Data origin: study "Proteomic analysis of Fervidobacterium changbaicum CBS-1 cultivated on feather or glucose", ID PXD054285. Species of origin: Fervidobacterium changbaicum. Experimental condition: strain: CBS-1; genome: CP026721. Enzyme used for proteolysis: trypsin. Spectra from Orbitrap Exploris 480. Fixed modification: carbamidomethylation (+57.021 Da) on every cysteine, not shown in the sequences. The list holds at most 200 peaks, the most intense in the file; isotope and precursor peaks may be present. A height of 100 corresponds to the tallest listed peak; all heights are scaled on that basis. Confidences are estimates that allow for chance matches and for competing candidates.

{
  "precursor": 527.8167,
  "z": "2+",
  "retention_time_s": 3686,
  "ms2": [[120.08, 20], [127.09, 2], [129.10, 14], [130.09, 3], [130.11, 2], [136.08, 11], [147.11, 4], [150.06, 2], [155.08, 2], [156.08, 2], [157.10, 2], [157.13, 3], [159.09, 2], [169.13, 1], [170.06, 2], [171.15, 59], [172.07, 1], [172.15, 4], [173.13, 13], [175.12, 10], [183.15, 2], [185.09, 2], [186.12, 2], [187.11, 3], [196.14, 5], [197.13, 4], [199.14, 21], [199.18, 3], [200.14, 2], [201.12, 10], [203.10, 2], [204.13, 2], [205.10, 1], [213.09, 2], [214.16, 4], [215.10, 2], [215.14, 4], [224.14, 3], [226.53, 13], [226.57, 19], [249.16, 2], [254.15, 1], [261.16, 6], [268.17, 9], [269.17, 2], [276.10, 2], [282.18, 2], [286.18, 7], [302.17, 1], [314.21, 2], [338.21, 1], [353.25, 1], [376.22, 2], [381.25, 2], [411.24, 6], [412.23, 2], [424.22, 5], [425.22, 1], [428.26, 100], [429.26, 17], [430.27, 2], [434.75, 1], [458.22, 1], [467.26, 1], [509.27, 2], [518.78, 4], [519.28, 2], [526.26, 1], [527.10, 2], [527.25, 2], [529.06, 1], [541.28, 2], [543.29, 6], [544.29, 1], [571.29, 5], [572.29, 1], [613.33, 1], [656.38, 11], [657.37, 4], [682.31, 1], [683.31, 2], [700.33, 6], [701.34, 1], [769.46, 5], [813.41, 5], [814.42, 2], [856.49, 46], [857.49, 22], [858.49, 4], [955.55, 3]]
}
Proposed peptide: VVSILDPGVR [0.99]
Modifications: none
Calculated monoisotopic mass: 1053.6182 Da
Precursor error: +0.6 ppm
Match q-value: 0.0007
Source protein: DUF5110 domain-containing protein (CBS1_06645, A0ABX5QSD9)
Taxon: Fervidobacterium changbaicum
Neutral mass: 1053.619 Da
Order taken from the database: P7-V9
What each peak is: 127.09 int PG-CO, 129.10 int GV-CO, 130.11 int GV-CO iso1, 155.08 int PG, 157.10 int GV, 171.15 a2, 172.15 a2 iso1, 173.13 int SI-CO, 175.12 y1, 185.09 int DP-CO, 187.11 int VS, 199.14 b2, 200.14 b2 iso1, 201.12 int SI, 213.09 int DP, 254.15 int PGV, 268.17 b3-H2O, 269.17 b3-H2O iso1, 286.18 b3, 381.25 b4-H2O, 411.24 y4-NH3, 428.26 y4, 429.26 y4 iso1, 430.27 y4 iso2, 543.29 y5, 544.29 y5 iso1, 656.38 y6, 657.37 y6 iso1, 769.46 y7, 856.49 y8, 857.49 y8 iso1, 858.49 y8 iso2, 955.55 y9
Another precursor seems to contribute: QLIEFYGGK/2 at m/z 527.78, with 147.11 y1, 204.13 y2, 261.16 y3, 424.22 y4, 571.29 y5, 700.33 y6, 813.41 y7